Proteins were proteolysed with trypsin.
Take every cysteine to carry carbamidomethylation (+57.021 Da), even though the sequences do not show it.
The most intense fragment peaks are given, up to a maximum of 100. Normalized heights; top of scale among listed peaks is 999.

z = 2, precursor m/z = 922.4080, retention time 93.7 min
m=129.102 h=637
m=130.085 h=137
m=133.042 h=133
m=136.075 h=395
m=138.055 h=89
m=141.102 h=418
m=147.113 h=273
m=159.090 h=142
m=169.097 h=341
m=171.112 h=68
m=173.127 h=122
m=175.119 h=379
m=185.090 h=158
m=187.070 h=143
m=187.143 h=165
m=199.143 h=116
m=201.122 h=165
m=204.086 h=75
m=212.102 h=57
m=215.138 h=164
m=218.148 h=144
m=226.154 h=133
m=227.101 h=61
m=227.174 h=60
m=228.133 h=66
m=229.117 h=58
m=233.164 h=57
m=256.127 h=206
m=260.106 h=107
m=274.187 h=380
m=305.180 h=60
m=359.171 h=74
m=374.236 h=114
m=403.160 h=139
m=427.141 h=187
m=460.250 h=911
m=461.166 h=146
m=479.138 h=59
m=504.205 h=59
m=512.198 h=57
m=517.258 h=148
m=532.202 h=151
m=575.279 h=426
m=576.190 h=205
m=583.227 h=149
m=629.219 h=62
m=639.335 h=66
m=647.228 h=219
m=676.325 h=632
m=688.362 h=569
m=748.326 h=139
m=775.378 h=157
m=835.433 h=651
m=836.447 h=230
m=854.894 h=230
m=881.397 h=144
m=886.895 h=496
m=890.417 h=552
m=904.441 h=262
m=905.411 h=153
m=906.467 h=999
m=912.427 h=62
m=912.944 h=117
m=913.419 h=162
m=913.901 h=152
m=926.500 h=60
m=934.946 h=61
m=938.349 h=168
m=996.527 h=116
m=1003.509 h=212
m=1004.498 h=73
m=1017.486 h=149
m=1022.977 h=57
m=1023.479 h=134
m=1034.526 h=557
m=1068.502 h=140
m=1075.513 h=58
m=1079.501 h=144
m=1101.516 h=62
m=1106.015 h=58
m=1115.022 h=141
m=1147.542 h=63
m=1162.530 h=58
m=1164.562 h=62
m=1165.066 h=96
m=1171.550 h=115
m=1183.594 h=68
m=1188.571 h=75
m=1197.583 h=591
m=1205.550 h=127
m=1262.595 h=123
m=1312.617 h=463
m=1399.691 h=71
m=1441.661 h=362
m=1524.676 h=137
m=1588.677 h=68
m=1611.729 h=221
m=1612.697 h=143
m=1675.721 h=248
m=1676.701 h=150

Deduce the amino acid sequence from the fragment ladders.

The precursor sits at m/z 922.4080 with charge 2+, so the neutral mass is 1842.801 Da.

y series, reading in from the C-terminus, initial value water plus a proton (19.018):
y1 175.119: +156.101 = R
y2 274.187: +99.068 = V
y ion 460.250: +186.063 = a gap consistent with W, or A + D, or E + G
y ion 575.279: +115.029 = D
y ion 688.362: +113.083 = L/I
y ion 835.433: +147.071 = F
y ion 906.467: +71.034 = A
y ion 1034.526: +128.059 = Q
y ion 1197.583: +163.057 = Y
y ion 1312.617: +115.034 = D
y ion 1441.661: +129.044 = E
y ion 1588.677: +147.016 = M(+15.99)
y ion 1675.721: +87.044 = S
From the final y ion to the whole peptide (MH+): 168.09 = a gap consistent with A + P

The b series goes from the N-terminus, and its starting value is a proton (1.007):
b2 169.097: +168.090 = a gap consistent with A + P
b3 256.127: +87.030 = S
b4 403.160: +147.033 = M(+15.99)
b5 532.202: +129.042 = E
b6 647.228: +115.026 = D
b8 938.349: +291.121 = a gap consistent with Q + Y

Combined: <168.090>SM[Oxidation]EDYQAFLD<186.063>VR. These steps give only the mass of each gap. Read L as L or I.

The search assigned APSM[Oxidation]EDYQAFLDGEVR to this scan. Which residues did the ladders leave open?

AP accounts for the 168.090 gap (calc. 168.090).
GE accounts for the 186.063 gap (calc. 186.064).
Its calculated mass is 1842.809 Da, and the precursor gives 1842.801.

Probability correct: 99%
Matched peaks:
y1: 175.119
y2: 274.187
y4: 460.250
y5: 575.279
y6: 688.362
y7: 835.433
y8: 906.467
y9: 1034.526
y10: 1197.583
y11: 1312.617
y12: 1441.661
y13: 1588.677
y14: 1675.721
y15 2+: 886.895
b2: 169.097
b3: 256.127
b4: 403.160
b5: 532.202
b6: 647.228
b8: 938.349
y9-NH3: 1017.486
y14-CH4SO: 1611.729
y15-CH4SO 2+: 854.894
b6-H2O: 629.219
b11-CH4SO: 1205.550
a2: 141.102
a3: 228.133
prec-CH4SO 2+: 890.417
prec-H2O 2+: 913.419
prec-NH3 2+: 913.901
int PS: 185.090
int GE: 187.070
int LD-CO: 201.122
int LD: 229.117
Imm-Y: 136.075